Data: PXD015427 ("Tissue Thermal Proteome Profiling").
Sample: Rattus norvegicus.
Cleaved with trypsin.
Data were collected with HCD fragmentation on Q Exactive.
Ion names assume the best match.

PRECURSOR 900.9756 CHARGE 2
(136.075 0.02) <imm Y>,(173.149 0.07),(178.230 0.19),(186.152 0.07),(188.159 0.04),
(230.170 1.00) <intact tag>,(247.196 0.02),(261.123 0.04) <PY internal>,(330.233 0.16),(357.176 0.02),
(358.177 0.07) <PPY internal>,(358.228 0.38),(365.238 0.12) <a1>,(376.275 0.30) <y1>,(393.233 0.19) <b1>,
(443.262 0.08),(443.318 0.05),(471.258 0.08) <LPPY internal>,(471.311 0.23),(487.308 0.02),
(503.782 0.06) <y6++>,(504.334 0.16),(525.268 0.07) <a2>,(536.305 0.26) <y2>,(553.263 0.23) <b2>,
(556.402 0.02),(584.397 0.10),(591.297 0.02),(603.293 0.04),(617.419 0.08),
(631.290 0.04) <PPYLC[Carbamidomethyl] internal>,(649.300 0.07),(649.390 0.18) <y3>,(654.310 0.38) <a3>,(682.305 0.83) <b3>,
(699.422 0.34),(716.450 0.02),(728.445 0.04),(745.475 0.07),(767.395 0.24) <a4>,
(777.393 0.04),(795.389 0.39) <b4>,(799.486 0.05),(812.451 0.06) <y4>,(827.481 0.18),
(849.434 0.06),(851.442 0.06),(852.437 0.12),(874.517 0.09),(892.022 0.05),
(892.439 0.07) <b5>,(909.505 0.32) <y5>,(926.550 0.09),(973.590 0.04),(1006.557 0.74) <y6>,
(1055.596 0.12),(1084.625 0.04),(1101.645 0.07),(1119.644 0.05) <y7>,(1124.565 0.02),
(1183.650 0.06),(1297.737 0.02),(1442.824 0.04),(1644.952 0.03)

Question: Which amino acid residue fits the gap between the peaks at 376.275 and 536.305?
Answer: The interval measures 160.030 and matches cysteine (C) with carbamidomethylation, residue mass 160.031.

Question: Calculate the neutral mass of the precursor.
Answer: That works out to 1799.937 Da: (m/z − 1.00728) × 2.

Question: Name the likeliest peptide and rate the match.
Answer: {"[TMT6plex]-YC[Carbamidomethyl]ELPPYLC[Carbamidomethyl]K[TMT6plex]": "almost certain, 99%"}

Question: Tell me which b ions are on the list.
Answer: b1, b2, b3, b4 and b5.

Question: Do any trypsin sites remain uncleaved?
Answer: Count: 0.

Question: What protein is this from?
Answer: Lysophospholipase D GDPD1 (Gdpd1, Q0VGK4), residues 106 to 115.